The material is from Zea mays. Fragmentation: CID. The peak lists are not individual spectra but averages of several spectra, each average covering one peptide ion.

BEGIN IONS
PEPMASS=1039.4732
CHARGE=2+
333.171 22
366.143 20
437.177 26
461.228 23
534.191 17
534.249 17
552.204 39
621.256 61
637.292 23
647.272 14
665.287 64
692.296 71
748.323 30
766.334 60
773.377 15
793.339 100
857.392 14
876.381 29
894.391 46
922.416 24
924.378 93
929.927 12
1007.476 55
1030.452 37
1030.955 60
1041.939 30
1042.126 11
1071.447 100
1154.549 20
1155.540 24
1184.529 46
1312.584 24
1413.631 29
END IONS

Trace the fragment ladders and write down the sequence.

The precursor m/z of 1039.4732 at charge 2+ translates to a neutral mass of 2076.932 Da.

Reading from the C-terminal end, the y series starts at water plus a proton (19.018):
y(n) 333.171: +314.153 = a mass that would fit Q + W
y(n) 461.228: +128.057 = Q
y(n) 621.256: +160.028 = a mass that would fit C + G
y(n) 692.296: +71.040 = A
y(n) 793.339: +101.043 = T
y(n) 924.378: +131.039 = M
y(n) 1071.447: +147.069 = F
y(n) 1184.529: +113.082 = L/I
y(n) 1312.584: +128.055 = Q
y(n) 1413.631: +101.047 = T
Intact peptide (MH+) less the final y ion: 664.31 = residues not identified by this step

We read the b series from the N-terminus, starting from a proton (1.007):
b(n) 366.143: +365.136 = residues not identified by this step
b(n) 437.177: +71.034 = A
b(n) 552.204: +115.027 = D
b(n) 665.287: +113.083 = L/I
b(n) 766.334: +101.047 = T
b(n) 894.391: +128.057 = Q
b(n) 1007.476: +113.085 = L/I
b(n) 1154.549: +147.073 = F

Together the steps give {365.136}ADLTQLFMTA{160.028}Q{314.153}, with each open stretch written as its mass. Read L as L or I.

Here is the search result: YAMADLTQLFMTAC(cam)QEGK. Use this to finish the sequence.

365.136 Da is YAM, whose residues add up to 365.141.
160.028 Da is C(cam), whose residues add up to 160.031.
314.153 Da is EGK, whose residues add up to 314.159.
Total: 2076.932 Da calculated, 2076.932 Da from the precursor.

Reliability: 0.99
Peak identities: 333.171: y(3); 366.143: b(3); 437.177: b(4); 461.228: y(4); 534.191: b(5)-H2O; 552.204: b(5); 621.256: y(5); 637.292: a(6); 647.272: b(6)-H2O; 665.287: b(6); 692.296: y(6); 748.323: b(7)-H2O; 766.334: b(7); 793.339: y(7); 876.381: b(8)-H2O; 894.391: b(8); 922.416: y(16)(2+); 924.378: y(8); 1007.476: b(9); 1030.452: prec-H2O(2+); 1030.955: prec-NH3(2+); 1071.447: y(9); 1154.549: b(10); 1155.540: b(10)+i; 1184.529: y(10); 1312.584: y(11); 1413.631: y(12)